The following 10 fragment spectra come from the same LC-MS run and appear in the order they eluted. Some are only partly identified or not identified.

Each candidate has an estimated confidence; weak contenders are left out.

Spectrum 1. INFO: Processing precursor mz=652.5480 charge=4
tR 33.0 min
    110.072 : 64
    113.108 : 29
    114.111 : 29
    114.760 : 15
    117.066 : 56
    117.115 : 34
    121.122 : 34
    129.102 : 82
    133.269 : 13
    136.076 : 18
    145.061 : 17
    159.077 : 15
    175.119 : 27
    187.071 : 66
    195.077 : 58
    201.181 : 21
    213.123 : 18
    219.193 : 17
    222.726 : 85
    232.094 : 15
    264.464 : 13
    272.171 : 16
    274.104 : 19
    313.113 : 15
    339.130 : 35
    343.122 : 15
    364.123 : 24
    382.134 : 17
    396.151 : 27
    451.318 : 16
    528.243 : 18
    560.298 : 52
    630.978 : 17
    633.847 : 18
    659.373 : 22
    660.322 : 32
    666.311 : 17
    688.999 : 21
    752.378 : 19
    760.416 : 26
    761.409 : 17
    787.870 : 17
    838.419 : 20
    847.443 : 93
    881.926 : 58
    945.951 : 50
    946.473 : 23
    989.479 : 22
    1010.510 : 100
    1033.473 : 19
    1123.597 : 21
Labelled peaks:
y_8 1010.510
y_7 847.443
internal GE 187.071
imm(H) 110.072
b_2-H2O 195.077
y_15 2+ 881.926
internal GS-CO 117.066
y_4 560.298
y_17 2+ 945.951
b_4-H2O 339.130
b_5-H2O 396.151
y_1 175.119
y_6 760.416
y_5 659.373
y_18 2+ 989.479
y_19 3+ 688.999
y_9 1123.597
y_14 2+ 838.419
internal SGE 274.104
imm(Y) 136.076
internal GS 145.061
y_17 3+ 630.978
y_2 272.171
internal SSG 232.094
internal TG 159.077
Likeliest peptide: (-17.03)-QTGSGESSGASGDKDHLYSTVC(+57.02)KPR
How sure: firm, 99%
Modifications: cyclisation to pyroglutamate on the N-terminus and carbamidomethylation on C22; Source protein: Transforming growth factor beta-1-induced transcript 1 protein (TGFB1I1, O43294)

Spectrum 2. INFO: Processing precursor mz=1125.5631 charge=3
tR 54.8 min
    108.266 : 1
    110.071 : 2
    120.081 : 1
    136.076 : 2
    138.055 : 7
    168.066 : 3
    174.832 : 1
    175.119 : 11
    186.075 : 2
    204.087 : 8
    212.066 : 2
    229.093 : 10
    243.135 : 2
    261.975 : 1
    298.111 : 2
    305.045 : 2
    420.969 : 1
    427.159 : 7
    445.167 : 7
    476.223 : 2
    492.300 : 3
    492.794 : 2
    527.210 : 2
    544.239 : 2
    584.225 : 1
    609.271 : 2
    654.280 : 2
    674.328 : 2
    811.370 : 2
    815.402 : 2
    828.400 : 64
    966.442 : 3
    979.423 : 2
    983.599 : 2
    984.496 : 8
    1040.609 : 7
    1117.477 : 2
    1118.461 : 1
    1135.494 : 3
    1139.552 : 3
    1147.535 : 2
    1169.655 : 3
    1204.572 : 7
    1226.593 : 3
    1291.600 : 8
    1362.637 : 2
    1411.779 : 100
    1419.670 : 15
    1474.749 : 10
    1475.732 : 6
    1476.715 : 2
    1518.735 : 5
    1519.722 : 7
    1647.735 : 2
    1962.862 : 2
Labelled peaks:
y_7 828.400
y_14 1419.670
y_1 175.119
y_9 984.496
y_12 1291.600
internal ENNS 445.167
y_11 1204.572
y_15 1518.735
y_5 674.328
y_19 1962.862
y_3 476.223
imm(Y) 136.076
y_13 1362.637
y_10 1147.535
y_7-NH3 811.370
y_16-H2O 2+ 815.402
imm(H) 110.071
Likeliest peptide: MGGPLPPHLALKAENNSEVGASGYGVPGPTWDR
How sure: good, 90%
Modifications: none; Source protein: ATP-dependent RNA helicase A (DHX9, Q08211)

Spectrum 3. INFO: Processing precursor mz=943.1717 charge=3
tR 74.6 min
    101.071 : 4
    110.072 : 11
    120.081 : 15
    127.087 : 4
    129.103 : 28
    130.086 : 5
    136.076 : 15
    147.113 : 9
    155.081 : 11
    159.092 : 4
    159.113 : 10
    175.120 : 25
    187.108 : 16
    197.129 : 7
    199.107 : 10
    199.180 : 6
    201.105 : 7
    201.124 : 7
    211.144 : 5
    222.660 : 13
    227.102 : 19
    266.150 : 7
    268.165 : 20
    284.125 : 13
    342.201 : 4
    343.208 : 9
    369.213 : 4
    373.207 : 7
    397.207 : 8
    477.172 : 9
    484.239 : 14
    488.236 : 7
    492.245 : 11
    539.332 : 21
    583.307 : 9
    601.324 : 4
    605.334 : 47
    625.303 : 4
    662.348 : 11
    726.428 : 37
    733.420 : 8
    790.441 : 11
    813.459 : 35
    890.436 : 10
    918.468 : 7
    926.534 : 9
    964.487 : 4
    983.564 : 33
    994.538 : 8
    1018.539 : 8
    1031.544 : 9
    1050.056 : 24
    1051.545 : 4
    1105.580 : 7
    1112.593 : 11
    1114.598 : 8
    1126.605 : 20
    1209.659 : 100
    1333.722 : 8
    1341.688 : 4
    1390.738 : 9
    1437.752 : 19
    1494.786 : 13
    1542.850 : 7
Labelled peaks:
y_11 1209.659
y_11 2+ 605.334
y_6 726.428
y_7 813.459
y_9 983.564
y_1 175.120
y_20 2+ 1050.056
b_3-H2O 268.165
y_13 1437.752
internal PE 227.102
b_2 187.108
internal PEGLS 484.239
internal PEG 284.125
y_14 1494.786
internal PPAPE 492.245
y_10 1112.593
internal GP 155.081
y_12-NH3 2+ 662.348
a_2 159.113
internal PE-CO 199.107
b_14 1390.738
b_6-H2O 583.307
y_8 926.534
internal PELG 397.207
b_13 1333.722
b_5 488.236
y_21-NH3 2+ 1105.580
internal LS 201.124
internal PPA 266.150
b_4 373.207
b_21 2+ 1051.545
internal GP-CO 127.087
b_6 601.324
imm(Q) 101.071
internal PELGPM 625.303
Likeliest peptide: VSVSDIKPPAPELGPMPEGLSPQQVVR
How sure: firm, 99%
Modifications: none; Source protein: Rho guanine nucleotide exchange factor 10-like protein (ARHGEF10L, Q9HCE6)

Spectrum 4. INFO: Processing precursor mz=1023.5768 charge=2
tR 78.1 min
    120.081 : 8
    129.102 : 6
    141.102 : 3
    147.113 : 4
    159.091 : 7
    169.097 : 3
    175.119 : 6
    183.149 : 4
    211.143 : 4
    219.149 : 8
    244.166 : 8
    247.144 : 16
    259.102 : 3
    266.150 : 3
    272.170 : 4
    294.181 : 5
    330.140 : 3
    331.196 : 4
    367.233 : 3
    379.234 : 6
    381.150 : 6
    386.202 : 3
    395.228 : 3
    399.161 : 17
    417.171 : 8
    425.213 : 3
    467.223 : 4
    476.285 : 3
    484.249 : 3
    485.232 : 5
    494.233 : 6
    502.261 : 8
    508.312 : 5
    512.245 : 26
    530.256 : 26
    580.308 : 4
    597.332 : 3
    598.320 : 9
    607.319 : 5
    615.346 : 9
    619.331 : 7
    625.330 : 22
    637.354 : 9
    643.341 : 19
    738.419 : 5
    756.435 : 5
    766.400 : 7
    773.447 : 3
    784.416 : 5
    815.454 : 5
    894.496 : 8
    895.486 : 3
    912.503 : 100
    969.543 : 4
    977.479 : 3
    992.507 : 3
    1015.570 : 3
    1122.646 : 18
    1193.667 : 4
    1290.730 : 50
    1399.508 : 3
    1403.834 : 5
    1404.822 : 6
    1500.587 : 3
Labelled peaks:
y_8 912.503
y_12 1290.730
b_7 530.256
b_7-H2O 512.245
b_8-H2O 625.330
b_8 643.341
y_10 1122.646
a_8 615.346
y_12-NH3 2+ 637.354
a_7 502.261
y_8-H2O 894.496
y_5 619.331
internal LPAP 379.234
y_1-H2O 129.102
internal PPV 294.181
b_9-H2O 738.419
b_9 756.435
y_13 1403.834
internal PPVTL 508.312
y_7 815.454
y_1 147.113
internal LP-CO 183.149
y_11 1193.667
internal LP 211.143
internal PA 169.097
y_11 2+ 597.332
internal PA-CO 141.102
internal PAPIP 476.285
y_8-NH3 895.486
internal PAP 266.150
internal SGGG 259.102
internal PPVT 395.228
Likeliest peptide: ISGGGSALLPAPIPPVTLEEK
How sure: good, 90%
Modifications: none; Source protein: Glycerate kinase (GLYCTK, Q8IVS8)

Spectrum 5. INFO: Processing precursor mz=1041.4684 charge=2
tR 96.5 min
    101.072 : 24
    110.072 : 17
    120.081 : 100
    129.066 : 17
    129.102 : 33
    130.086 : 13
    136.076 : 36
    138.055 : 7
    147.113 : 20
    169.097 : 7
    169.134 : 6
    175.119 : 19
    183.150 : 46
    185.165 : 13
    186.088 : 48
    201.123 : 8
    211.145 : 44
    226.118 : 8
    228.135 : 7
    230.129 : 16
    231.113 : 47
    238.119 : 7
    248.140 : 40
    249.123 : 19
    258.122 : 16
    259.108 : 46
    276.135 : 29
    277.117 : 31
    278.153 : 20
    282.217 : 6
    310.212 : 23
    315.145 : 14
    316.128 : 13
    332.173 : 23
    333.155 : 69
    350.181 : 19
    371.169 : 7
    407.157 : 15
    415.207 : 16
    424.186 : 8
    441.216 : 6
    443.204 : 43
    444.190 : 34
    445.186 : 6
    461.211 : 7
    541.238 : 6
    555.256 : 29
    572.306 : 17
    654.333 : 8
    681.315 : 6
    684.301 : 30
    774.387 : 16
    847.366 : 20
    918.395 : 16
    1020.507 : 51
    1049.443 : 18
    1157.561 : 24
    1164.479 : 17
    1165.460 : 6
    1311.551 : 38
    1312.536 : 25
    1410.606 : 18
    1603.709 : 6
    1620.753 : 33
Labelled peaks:
imm(F) 120.081
b_3 333.155
internal GQ 186.088
b_2-NH3 259.108
internal PL-CO 183.150
internal PL 211.145
b_4-H2O 443.204
a_2 248.140
y_10 1311.551
imm(Y) 136.076
b_4-NH3 444.190
y_13 1620.753
y_1-H2O 129.102
y_5 684.301
y_4 555.256
b_2 276.135
a_1 101.072
internal PLV 310.212
y_2 278.153
y_1 147.113
y_6 847.366
y_11 1410.606
y_8 1049.443
internal PLVFD 572.306
y_9 1164.479
b_2-H2O 258.122
y_7 918.395
internal YEN 407.157
b_3-H2O 315.145
y_1-NH3 130.086
b_3-NH3 316.128
y_3-NH3 424.186
internal QP 226.118
b_6-NH3 654.333
b_4 461.211
y_3 441.216
b_5-NH3 541.238
y_13-NH3 1603.709
Likeliest peptide: QFGQPLVFDMAYENYMK with an M+1 precursor
How sure: good, 85%
Modifications: none; Source protein: tRNA methyltransferase 10 homolog C (TRMT10C, Q7L0Y3)

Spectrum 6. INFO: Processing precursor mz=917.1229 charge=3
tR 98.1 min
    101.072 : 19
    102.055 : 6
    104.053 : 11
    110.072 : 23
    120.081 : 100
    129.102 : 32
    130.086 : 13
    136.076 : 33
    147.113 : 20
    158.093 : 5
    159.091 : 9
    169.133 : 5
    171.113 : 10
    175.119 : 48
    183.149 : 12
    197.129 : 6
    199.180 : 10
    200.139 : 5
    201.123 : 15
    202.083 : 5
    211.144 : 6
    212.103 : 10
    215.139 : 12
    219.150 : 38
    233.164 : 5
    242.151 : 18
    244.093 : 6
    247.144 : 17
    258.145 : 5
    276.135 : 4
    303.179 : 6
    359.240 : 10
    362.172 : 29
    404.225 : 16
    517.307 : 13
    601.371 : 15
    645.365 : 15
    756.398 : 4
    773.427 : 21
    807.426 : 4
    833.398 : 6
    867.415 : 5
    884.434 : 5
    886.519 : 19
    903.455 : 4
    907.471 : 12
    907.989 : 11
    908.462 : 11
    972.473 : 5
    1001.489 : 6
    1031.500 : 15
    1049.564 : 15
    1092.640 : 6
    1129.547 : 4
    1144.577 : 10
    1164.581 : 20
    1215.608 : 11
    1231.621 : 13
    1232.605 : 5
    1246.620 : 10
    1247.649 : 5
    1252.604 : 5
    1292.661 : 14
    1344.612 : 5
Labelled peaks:
imm(F) 120.081
y_1 175.119
a_2 219.150
imm(Y) 136.076
b_3 362.172
imm(H) 110.072
y_7 773.427
y_10 1164.581
y_8 886.519
imm(Q) 101.072
internal IQ 242.151
b_2 247.144
y_4 404.225
y_6 645.365
y_9 1049.564
y_11 1292.661
y_5 517.307
internal IT 215.139
internal QD 244.093
internal IT-H2O 197.129
y_3 303.179
imm(E) 102.055
y_17 2+ 1001.489
y_15-NH3 2+ 867.415
b_12 1344.612
b_22 2+ 1252.604
y_1-NH3 158.093
y_7-NH3 756.398
y_20-NH3 2+ 1129.547
Likeliest peptide: FVDITATNHTN(+0.98)EIQDYLQQLTGAR
How sure: tentative, 50%
Alternative assignments: FVDITATN(+0.98)HTNEIQDYLQQLTGAR, tentative, 45%
Same sequence; the site is what is uncertain.
Source protein: Glutaredoxin-1 (GLRX, P35754)

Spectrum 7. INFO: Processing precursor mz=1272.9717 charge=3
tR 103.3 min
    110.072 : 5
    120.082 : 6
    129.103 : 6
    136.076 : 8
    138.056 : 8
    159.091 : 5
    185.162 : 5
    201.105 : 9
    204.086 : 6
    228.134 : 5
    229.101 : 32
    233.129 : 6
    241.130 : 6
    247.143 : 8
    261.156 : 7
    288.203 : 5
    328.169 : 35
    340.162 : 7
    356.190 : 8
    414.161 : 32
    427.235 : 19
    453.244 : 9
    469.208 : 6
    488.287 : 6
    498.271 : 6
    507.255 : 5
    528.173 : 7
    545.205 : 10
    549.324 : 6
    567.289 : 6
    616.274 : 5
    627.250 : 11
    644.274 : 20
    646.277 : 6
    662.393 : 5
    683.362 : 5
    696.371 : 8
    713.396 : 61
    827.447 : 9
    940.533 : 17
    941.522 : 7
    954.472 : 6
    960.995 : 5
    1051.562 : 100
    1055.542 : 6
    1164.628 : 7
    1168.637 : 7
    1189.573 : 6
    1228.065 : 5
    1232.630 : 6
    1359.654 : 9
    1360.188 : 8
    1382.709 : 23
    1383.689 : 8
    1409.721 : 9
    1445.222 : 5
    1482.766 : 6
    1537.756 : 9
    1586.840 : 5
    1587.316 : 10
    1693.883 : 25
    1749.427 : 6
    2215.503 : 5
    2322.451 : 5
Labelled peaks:
y_6 713.396
internal PMV 328.169
b_4 414.161
y_15 1693.883
b_6 644.274
y_8 940.533
b_6-NH3 627.250
b_5 545.205
y_7 827.447
internal LNPQ 453.244
y_6-NH3 696.371
b_5-NH3 528.173
internal NPQ 340.162
y_2 261.156
y_10 1168.637
internal PQNIN 567.289
y_1-H2O 129.103
y_9 1055.542
y_13 1482.766
y_4 488.287
y_30 2+ 1586.840
imm(H) 110.072
a_6 616.274
Likeliest peptide: DSNPMVVANAVAALSEISESHPNSNLLDLNPQNINK with an M+1 precursor
How sure: speculative, 30%
Alternative assignments: DSNPMVVANAVAALSEISESHPNSN(+0.98)LLDLNPQNINK, speculative, 25%; DSNPMVVANAVAALSEISESHPN(+0.98)SNLLDLNPQNINK, speculative, 25%; DSNPMVVAN(+0.98)AVAALSEISESHPNSNLLDLNPQNINK, speculative, 5%
Source protein: AP-2 complex subunit beta (AP2B1, P63010)

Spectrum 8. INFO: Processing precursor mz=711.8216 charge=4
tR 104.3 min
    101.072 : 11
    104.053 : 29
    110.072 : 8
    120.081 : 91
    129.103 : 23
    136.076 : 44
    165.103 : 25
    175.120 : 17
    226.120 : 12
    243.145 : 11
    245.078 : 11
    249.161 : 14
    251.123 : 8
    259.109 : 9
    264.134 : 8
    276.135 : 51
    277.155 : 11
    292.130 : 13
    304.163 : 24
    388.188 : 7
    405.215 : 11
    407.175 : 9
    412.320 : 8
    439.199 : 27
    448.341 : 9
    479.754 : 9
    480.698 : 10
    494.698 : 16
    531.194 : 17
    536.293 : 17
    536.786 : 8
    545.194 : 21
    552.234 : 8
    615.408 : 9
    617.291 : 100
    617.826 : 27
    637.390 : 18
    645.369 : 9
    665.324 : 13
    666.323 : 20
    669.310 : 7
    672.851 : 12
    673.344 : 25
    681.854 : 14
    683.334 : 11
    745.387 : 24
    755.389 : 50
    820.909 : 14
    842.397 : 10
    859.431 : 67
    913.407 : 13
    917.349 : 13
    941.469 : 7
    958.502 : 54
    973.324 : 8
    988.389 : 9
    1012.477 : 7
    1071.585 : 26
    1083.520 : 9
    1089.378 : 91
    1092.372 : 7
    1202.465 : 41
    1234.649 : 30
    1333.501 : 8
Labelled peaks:
y_5 617.291
imm(F) 120.081
y_7 859.431
y_8 958.502
internal FQ 276.135
y_12 2+ 755.389
imm(Y) 136.076
y_10 1234.649
imm(M) 104.053
y_10 2+ 617.826
internal FQY 439.199
y_9 1071.585
y_11-NH3 2+ 673.344
y_6 745.387
y_2 304.163
y_1 175.120
y_9 2+ 536.293
y_13 2+ 820.909
internal YL-CO 249.161
y_11 2+ 681.854
internal QY 292.130
y_11-H2O 2+ 672.851
internal YL 277.155
internal NK 243.145
imm(Q) 101.072
internal QYL 405.215
y_7-NH3 842.397
y_8 2+ 479.754
internal MFQ 407.175
internal QY-CO 264.134
internal C(+57.02)LMF 552.234
imm(H) 110.072
y_8-NH3 941.469
Likeliest peptide: EGLHC(+57.02)DFAC(+57.02)LMFQYLVNKPSEER with an M+1 precursor
How sure: good, 90%
Modifications: carbamidomethylation on C5 and carbamidomethylation on C9; Source protein: Ribonucleoside-diphosphate reductase subunit M2 B (RRM2B, Q7LG56)

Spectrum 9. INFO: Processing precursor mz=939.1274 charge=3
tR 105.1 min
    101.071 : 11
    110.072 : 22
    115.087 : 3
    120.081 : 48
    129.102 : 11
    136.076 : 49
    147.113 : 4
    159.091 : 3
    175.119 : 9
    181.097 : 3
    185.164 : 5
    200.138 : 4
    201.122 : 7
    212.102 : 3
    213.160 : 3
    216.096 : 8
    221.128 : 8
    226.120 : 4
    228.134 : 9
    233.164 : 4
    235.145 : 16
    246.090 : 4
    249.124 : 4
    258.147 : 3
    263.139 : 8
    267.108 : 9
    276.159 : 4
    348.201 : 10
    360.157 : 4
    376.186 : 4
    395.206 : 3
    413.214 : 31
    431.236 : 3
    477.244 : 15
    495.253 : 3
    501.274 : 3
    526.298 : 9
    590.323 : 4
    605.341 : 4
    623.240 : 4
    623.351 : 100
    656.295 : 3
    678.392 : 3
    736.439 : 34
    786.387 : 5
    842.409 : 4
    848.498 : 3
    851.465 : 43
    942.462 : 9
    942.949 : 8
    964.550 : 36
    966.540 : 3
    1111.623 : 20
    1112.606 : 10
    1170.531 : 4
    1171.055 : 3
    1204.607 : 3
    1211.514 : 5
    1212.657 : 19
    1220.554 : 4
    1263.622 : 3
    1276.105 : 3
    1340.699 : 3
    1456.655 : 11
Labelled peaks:
y_5 623.351
imm(Y) 136.076
imm(F) 120.081
y_7 851.465
y_8 964.550
y_6 736.439
y_3 413.214
imm(H) 110.072
y_9 1111.623
y_10 1212.657
internal VY-CO 235.145
internal PLHE 477.244
y_1-H2O 129.102
imm(Q) 101.071
internal PLH 348.201
internal NI 228.134
internal HE 267.108
y_4 526.298
internal TF-CO 221.128
internal TN 216.096
internal VY 263.139
internal IV-CO 185.164
y_2 276.159
internal TF 249.124
internal FLD 376.186
y_5-H2O 605.341
y_1 147.113
internal NI-CO 200.138
y_2-H2O 258.147
y_3-H2O 395.206
internal IV 213.160
y_11 1340.699
Likeliest peptide: (+42.01)-NC(+57.02)TNIVYPPC(+57.02)DVQTFLDIPLHEK
How sure: good, 90%
Modifications: acetylation on the N-terminus, carbamidomethylation on C2 and carbamidomethylation on C10; Source protein: GDP-Man:Man(3)GlcNAc(2)-PP-Dol alpha-1,2-mannosyltransferase (ALG11, Q2TAA5)

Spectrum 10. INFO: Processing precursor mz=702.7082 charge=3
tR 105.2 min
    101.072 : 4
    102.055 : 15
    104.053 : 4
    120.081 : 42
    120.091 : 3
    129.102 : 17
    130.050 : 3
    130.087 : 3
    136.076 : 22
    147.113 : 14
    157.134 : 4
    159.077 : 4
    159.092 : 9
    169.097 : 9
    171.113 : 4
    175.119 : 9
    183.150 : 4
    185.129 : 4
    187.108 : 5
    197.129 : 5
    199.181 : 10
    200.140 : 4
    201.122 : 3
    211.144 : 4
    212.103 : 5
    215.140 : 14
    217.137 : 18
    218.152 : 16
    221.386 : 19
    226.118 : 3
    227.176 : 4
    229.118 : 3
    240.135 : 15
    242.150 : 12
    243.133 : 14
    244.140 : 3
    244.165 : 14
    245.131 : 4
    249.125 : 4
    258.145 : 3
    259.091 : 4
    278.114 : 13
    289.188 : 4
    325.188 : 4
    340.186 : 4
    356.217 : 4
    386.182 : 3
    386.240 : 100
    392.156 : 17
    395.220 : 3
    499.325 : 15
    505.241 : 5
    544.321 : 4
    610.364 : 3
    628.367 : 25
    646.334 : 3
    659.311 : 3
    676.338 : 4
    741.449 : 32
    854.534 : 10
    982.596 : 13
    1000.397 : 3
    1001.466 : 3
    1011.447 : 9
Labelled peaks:
y_4 386.240
imm(F) 120.081
y_7 741.449
y_6 628.367
imm(Y) 136.076
b_3 392.156
y_1-H2O 129.102
y_2 218.152
imm(E) 102.055
y_5 499.325
internal PAA 240.135
y_1 147.113
internal EL 243.133
internal IT 215.140
y_10 982.596
b_2 278.114
internal LGA 242.150
internal LL-CO 199.181
y_8 854.534
b_8 1011.447
internal PA 169.097
b_4 505.241
internal IT-H2O 197.129
internal IP 211.144
internal EIP 340.186
internal EE 259.091
internal TF 249.125
y_3 289.188
y_2-H2O 200.140
internal AL 185.129
internal IP-CO 183.150
internal LL 227.176
internal LLE 356.217
internal AL-CO 157.134
internal LG 171.113
y_1-NH3 130.087
y_2-NH3 201.122
y_6-H2O 610.364
Likeliest peptide: YNNITFEELGALLEIPAAK
How sure: firm, 99%
Modifications: none; Source protein: COP9 signalosome complex subunit 4 (COPS4, Q9BT78)

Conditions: Sample species: Homo sapiens. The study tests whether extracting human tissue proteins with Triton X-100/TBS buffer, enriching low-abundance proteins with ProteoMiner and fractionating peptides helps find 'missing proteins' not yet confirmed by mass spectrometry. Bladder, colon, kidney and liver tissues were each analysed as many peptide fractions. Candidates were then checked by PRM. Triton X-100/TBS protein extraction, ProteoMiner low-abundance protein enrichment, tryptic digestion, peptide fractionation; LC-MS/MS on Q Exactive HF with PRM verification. Recorded for this sample: material: kidney tissue; method: LC-MS/MS, Q Exactive HF. Peptides were fragmented with HCD.